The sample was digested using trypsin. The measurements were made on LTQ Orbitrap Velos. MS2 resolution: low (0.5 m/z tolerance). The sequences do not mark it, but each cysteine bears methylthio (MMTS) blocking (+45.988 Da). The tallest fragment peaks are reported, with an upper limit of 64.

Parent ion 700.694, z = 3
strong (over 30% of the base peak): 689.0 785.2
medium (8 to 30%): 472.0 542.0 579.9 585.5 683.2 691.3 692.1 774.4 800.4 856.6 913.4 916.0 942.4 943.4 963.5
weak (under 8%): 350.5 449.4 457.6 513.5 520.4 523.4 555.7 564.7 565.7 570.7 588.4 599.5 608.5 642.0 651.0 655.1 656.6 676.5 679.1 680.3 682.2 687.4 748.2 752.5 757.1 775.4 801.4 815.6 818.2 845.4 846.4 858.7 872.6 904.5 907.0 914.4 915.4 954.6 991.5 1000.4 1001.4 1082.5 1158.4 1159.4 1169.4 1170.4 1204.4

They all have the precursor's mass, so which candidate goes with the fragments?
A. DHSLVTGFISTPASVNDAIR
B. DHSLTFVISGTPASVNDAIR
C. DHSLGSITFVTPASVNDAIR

B, which is DHSLTFVISGTPASVNDAIR. The counts of b and y ions that match are 12 for A, 16 for B and 12 for C.

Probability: 0.99
Ion assignments: 542.0 = y11-H2O^2; 579.9 = b11^2; 585.5 = y12-H2O^2; 588.4 = y5; 683.2 = b6-H2O; 687.4 = y6; 691.3 = y14-H2O^2; 774.4 = y7; 775.4 = y7 13C; 800.4 = b7; 801.4 = b7 13C; 845.4 = y8; 846.4 = y8 13C; 907.0 = b18^2; 913.4 = b8; 914.4 = b8 13C; 942.4 = y9; 943.4 = y9 13C; 963.5 = b19^2; 1000.4 = b9; 1001.4 = b9 13C; 1158.4 = b11; 1159.4 = b11 13C